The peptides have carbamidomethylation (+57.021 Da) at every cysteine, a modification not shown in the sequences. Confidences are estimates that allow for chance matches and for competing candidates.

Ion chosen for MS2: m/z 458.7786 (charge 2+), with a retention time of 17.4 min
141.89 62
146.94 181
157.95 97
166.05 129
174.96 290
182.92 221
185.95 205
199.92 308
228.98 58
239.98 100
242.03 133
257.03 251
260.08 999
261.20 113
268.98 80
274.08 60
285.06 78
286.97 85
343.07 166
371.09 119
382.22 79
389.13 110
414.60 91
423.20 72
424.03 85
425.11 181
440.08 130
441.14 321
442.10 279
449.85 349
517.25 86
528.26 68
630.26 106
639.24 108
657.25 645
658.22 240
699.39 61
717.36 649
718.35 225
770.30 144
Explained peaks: y1+ (146.94) | y2+ (260.08) | y3+ (389.13) | y4+ (517.25) | y5+ (630.26) | y6+ (717.36) | y7++ (423.20) | b2+ (199.92) | b3+ (286.97) | b5+ (528.26) | b6+ (657.25) | b7+ (770.30) | y2-H2O+ (242.03) | y3-H2O+ (371.09) | y6-H2O+ (699.39) | b2-NH3+ (182.92) | b3-H2O+ (268.98) | b4-H2O+ (382.22) | b6-H2O+ (639.24) | prec-H2O++ (449.85) | b6+ 13C (658.22) | y6+ 13C (718.35)
Match: AQSLKEIK
Probability: 0.99
PTMs: none
Chemical formula: C40H73N11O13
Theoretical neutral mass: 915.5389 Da
Precursor mass error: +4.0 ppm
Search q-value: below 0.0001

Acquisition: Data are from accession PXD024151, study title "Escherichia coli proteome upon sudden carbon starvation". Taxon: Escherichia coli. Sample conditions: material: cells. Peptides were produced with trypsin as the protease. These are CID spectra acquired on LTQ Orbitrap Elite. Fragments were measured at unit resolution, so match them within 0.5 m/z.